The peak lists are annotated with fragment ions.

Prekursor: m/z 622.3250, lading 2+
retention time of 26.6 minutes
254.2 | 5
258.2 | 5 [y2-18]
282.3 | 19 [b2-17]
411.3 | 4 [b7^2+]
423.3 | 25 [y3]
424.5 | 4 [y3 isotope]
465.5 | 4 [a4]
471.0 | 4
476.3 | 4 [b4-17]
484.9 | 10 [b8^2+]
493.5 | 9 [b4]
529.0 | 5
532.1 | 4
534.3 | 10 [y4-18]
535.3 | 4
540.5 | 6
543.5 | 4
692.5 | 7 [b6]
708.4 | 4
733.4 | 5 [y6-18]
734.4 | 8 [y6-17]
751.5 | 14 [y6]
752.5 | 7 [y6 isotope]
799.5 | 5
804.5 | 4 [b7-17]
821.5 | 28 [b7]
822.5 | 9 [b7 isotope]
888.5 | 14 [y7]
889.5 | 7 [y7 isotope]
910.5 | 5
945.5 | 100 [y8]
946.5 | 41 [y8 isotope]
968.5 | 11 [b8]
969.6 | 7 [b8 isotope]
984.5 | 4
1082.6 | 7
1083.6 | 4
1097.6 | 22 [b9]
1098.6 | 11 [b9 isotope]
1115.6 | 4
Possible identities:
1. LK[Carbamidomethyl]GHQAEFEK, probability 0.70
2. something else, probability 0.30
Neutral mass: 1242.635 Da

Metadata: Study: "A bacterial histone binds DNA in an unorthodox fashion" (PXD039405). Sample conditions: organism: Bdellovibrio bacteriovorus; material: cells; extract: sucrose gradient top fraction (soluble cytosolic proteins); method: LTQ Orbitrap Velos, CID, 120 min stepped gradient. Enzyme used for proteolysis: trypsin. Which fragmentation method? CID. Fragments were measured at unit resolution, so match them within 0.5 m/z.